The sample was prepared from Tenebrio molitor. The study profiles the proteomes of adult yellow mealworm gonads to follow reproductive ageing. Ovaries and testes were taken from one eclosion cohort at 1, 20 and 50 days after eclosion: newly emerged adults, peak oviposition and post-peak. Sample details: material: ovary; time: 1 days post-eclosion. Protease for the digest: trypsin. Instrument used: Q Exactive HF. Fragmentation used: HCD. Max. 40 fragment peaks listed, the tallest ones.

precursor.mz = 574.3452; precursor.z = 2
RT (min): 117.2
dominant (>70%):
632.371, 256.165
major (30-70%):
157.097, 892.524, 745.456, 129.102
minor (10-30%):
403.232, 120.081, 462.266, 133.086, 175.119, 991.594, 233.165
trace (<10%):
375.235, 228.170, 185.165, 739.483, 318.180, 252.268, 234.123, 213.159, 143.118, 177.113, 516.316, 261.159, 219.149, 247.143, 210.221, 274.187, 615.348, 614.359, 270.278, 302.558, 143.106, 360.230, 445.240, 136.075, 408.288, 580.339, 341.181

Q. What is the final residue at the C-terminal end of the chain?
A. Residue: arginine (R).

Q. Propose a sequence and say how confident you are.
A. [+43.0058]-LVFLGLSTVR
Confidence in the match: 90%
Other possibilities: none found

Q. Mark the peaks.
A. 175.119 y1+; 274.187 y2+; 375.235 y3+; 462.266 y4+; 632.371 y6+; 745.456 y7+; 892.524 y8+; 991.594 y9+; 157.097 b1+; 256.165 b2+; 403.232 b3+; 516.316 b4+; 445.240 y4-NH3+; 614.359 y6-H2O+; 615.348 y6-NH3+; 129.102 a1+; 228.170 a2+; 219.149 int VF-CO; 233.165 int FL-CO; 247.143 int VF; 261.159 int FL; 318.180 int FLG; 360.230 int VFL; 120.081 imm. F

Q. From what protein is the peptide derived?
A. Apolipophorin (GEV33_014302, A0A8J6LD42), residues 388 to 397.

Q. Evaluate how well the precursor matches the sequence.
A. The calculated m/z comes out at 574.3453, for an error of -0.2 ppm.

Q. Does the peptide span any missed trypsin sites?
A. No missed cleavages.